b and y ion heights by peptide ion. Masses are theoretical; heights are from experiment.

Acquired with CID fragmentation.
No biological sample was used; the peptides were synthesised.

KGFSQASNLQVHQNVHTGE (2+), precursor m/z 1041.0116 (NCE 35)
> 333.192, 2% (b3)
> 420.224, 3% (b4)
> 443.188, 26% (y4)
> 467.243, 2% (b9^2)
> 510.746, 1% (y9^2)
> 531.272, 3% (b10^2)
> 542.257, 7% (y5)
> 548.283, 5% (b5)
> 619.320, 11% (b6)
> 649.336, 2% (b12^2)
> 656.300, 18% (y6)
> 688.339, 3% (y12^2)
> 706.352, 8% (b7)
> 713.365, 3% (b13^2)
> 767.374, 27% (y14^2)
> 770.387, 10% (b14^2)
> 784.358, 15% (y7)
> 820.395, 27% (b8)
> 831.403, 3% (y15^2)
> 874.919, 30% (y16^2)
> 888.450, 73% (b16^2)
> 921.417, 100% (y8)
> 933.479, 26% (b9)
> 938.974, 75% (b17^2)
> 948.453, 12% (y17^2)
> 967.485, 46% (b18^2)
> 976.964, 55% (y18^2)
> 1020.486, 32% (y9)

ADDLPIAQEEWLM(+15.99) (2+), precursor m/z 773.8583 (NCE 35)
> 279.137, 7% (y2)
> 302.098, 18% (b3)
> 415.182, 42% (b4)
> 465.217, 10% (y3)
> 512.235, 7% (b5)
> 594.259, 21% (y4)
> 625.319, 73% (b6)
> 696.356, 37% (b7)
> 723.302, 77% (y5)
> 824.415, 41% (b8)
> 851.360, 54% (y6)
> 922.398, 82% (y7)
> 953.457, 28% (b9)
> 1035.482, 3% (y8)
> 1082.500, 13% (b10)
> 1132.534, 100% (y9)
> 1245.618, 3% (y10)
> 1268.579, 8% (b11)
> 1381.663, 15% (b12)

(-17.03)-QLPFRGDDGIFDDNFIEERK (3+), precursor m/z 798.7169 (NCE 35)
> 303.214, 12% (y2)
> 313.176, 1% (b5^2)
> 322.176, 4% (b3)
> 337.695, 3% (y5^2)
> 341.687, 2% (b6^2)
> 411.229, 7% (y6^2)
> 432.257, 20% (y3)
> 456.714, 3% (b8^2)
> 468.251, 18% (y7^2)
> 469.245, 15% (b4)
> 485.225, 1% (b9^2)
> 525.764, 19% (y8^2)
> 561.299, 44% (y4)
> 583.278, 14% (y9^2)
> 615.301, 2% (b11^2)
> 625.346, 11% (b5)
> 656.812, 30% (y10^2)
> 674.383, 45% (y5)
> 682.367, 7% (b6)
> 713.354, 21% (y11^2)
> 730.328, 3% (b13^2)
> 741.865, 100% (y12^2)
> 787.350, 12% (b14^2)
> 821.452, 26% (y6)
> 856.892, 4% (y14^2)
> 860.884, 41% (b15^2)
> 885.402, 8% (y15^2)
> 912.421, 68% (b8)
> 917.426, 4% (b16^2)
> 935.495, 15% (y7)
> 963.453, 4% (y16^2)
> 969.442, 39% (b9)
> 981.947, 2% (b17^2)
> 1036.987, 2% (y17^2)
> 1050.521, 15% (y8)
> 1082.526, 69% (b10)
> 1085.514, 7% (y18^2)
> 1124.519, 12% (b19^2)
> 1142.056, 3% (y19^2)
> 1165.548, 19% (y9)
> 1229.595, 15% (b11)
> 1312.617, 10% (y10)
> 1344.622, 11% (b12)
> 1459.649, 16% (b13)
> 1573.692, 7% (b14)
> 1720.760, 4% (b15)

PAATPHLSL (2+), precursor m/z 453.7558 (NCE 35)
> 132.102, 5% (y1)
> 169.097, 42% (b2)
> 219.134, 27% (y2)
> 235.142, 6% (y4^2)
> 240.134, 23% (b3)
> 283.668, 2% (y5^2)
> 288.150, 14% (b6^2)
> 332.218, 10% (y3)
> 341.182, 41% (b4)
> 344.692, 25% (b7^2)
> 369.711, 17% (y7^2)
> 388.208, 100% (b8^2)
> 438.235, 7% (b5)
> 469.277, 9% (y4)
> 566.330, 81% (y5)
> 575.294, 30% (b6)
> 667.377, 39% (y6)
> 688.378, 33% (b7)
> 738.414, 95% (y7)
> 775.410, 18% (b8)
> 809.452, 2% (y8)

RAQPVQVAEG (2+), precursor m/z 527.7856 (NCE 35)
> 205.082, 3% (y2)
> 276.119, 3% (y3)
> 356.204, 6% (b3)
> 375.187, 4% (y4)
> 390.230, 6% (b7^2)
> 425.748, 20% (b8^2)
> 490.270, 100% (b9^2)
> 503.246, 2% (y5)
> 552.325, 3% (b5)
> 680.384, 8% (b6)
> 699.367, 7% (y7)
> 779.452, 13% (b7)
> 850.489, 17% (b8)